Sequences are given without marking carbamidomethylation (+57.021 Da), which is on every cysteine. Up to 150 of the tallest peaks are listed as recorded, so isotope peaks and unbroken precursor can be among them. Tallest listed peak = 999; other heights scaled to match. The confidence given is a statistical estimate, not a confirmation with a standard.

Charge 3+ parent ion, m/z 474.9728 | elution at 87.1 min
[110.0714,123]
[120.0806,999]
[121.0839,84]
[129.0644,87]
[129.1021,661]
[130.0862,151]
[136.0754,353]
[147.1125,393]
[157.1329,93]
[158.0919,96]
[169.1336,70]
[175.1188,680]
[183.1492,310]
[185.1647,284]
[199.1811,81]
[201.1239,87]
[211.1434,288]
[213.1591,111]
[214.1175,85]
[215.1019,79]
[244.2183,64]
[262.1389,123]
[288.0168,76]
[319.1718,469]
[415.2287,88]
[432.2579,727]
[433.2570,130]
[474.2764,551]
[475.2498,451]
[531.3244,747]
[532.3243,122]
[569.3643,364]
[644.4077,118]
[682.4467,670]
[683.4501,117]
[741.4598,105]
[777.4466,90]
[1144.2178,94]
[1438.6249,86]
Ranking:
1. KVILDLPLVIGSR, 99%
Elemental formula: C66H119N17O17
Calculated monoisotopic mass: 1421.8970 Da
Precursor error: -0.3 ppm
Matched intensity: 50%
Backbone bonds with an ion: 7 of 12
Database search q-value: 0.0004
Protein: Thioredoxin-interacting protein (TXNIP, Q9H3M7)
Position in protein: 287-299
Species: Homo sapiens
Ions assigned: 158.0919 [y(1)-NH3]; 175.1188 [y(1)]; 185.1647 [int. VI-CO]; 211.1434 [b(2)-NH3]; 213.1591 [int. VI]; 319.1718 [y(3)]; 415.2287 [y(4)-NH3]; 432.2579 [y(4)]; 433.2570 [y(4) isotope]; 531.3244 [y(5)]; 532.3243 [y(5) isotope]; 569.3643 [b(5)]; 644.4077 [y(6)]; 682.4467 [b(6)]; 683.4501 [b(6) isotope]; 741.4598 [y(7)]

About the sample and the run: Sample: Homo sapiens. Recorded for this sample: strain: RT-112; material: cultured cells; genotype: HDAC5 overexpression (lentiviral); health: urothelial carcinoma; medium: DMEM GlutaMAX with 10% fetal calf serum. The protease used was trypsin. Peptides were fragmented with HCD and the spectra were recorded on Q Exactive.